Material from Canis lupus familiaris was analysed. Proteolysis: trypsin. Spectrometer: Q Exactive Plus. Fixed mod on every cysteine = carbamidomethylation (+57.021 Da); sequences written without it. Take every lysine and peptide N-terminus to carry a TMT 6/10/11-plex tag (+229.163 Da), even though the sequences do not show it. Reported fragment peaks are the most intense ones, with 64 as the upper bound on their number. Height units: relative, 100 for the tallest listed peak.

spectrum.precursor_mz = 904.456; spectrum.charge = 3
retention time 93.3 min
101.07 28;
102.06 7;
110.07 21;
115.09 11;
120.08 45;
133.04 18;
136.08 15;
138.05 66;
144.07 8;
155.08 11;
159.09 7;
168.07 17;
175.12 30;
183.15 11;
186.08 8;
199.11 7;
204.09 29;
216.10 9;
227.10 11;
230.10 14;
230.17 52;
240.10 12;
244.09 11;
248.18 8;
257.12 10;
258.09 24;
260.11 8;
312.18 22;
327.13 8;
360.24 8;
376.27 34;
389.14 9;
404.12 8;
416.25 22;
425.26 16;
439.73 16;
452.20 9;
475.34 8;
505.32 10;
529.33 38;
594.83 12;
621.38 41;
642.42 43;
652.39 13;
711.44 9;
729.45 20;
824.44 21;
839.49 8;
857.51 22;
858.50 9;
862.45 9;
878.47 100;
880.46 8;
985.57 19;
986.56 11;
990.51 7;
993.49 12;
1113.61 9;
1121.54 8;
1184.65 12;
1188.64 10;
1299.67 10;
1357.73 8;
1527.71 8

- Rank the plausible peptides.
  WLLSQQQADGSFQDPCPVLHR 99%

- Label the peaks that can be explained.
  878.47 y_7
230.17 intact tag
120.08 imm F
642.42 b_3
621.38 y_5
529.33 b_2
175.12 y_1
101.07 imm Q
258.09 int PC
857.51 b_5
312.18 y_2
416.25 b_1
110.07 imm H
729.45 b_4
985.57 b_6
133.04 imm C(cam)
439.73 y_7(2+)
425.26 y_3
230.10 int PC-CO
1184.65 b_8
993.49 y_8
244.09 int QD
1299.67 b_9
257.12 int QQ
216.10 int SQ
1113.61 b_7
711.44 b_4-H2O
1121.54 y_9
839.49 b_5-H2O
1527.71 y_13
159.09 imm W

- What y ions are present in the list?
  y1, y2, y3, y5, y7, y8, y9 and y13.

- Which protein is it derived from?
  C4a anaphylatoxin (LOC481722, A0A8P0PB17), residues 1260 to 1280 (shared; other genes: 1).

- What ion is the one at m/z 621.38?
  The ion at m/z 621.38 is y_5, corresponding to the last 5 residues (PVLHR), charge 1+.